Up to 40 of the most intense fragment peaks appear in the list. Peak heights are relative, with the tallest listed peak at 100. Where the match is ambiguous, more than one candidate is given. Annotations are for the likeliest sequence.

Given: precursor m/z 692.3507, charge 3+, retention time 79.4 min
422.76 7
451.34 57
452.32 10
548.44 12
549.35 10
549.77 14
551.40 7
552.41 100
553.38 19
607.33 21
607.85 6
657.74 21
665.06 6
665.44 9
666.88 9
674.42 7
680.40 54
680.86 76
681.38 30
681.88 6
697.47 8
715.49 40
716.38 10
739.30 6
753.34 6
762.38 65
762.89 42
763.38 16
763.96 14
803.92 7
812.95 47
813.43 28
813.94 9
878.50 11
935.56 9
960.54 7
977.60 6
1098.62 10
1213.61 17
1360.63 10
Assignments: {"y(1)": 451.34, "y(2)": 552.41, "y(3)": 715.49, "y(5)": 977.60, "b(6)": 878.50, "b(7)": 935.56, "b(8)": 1098.62, "b(8)++": 549.77, "b(9)": 1213.61, "b(9)++": 607.33, "b(10)": 1360.63, "b(10)++": 680.86, "b(11)++": 762.38, "b(12)++": 812.95, "y(3)-H2O": 697.47, "y(5)-NH3": 960.54, "b(4)-H2O": 674.42, "b(11)-H2O++": 753.34, "b(12)-H2O++": 803.92, "y(1) isotope": 452.32, "y(2) isotope": 553.38, "y(3) isotope": 716.38}
Peptide: [+304.2071]-GIGC[+57.0215]GEGYDFYTK[+304.2071] [very high]
Molecular formula: C81[13C]14H141N17[15N]4O28S; Theoretical neutral mass: 2074.0327 Da; Mass error: -1.2 ppm; Matched intensity: 66%; Bond coverage: 7 of 12; Measured neutral mass: 2074.030 Da; Termini: one end was not made by the enzyme

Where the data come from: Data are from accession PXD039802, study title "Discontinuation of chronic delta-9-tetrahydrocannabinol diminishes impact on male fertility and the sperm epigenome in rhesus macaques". The origin of the sample is Macaca mulatta. Proteins were cut into peptides with trypsin. The instrument was Orbitrap Fusion. Fragment m/z values are accurate only to about 0.5.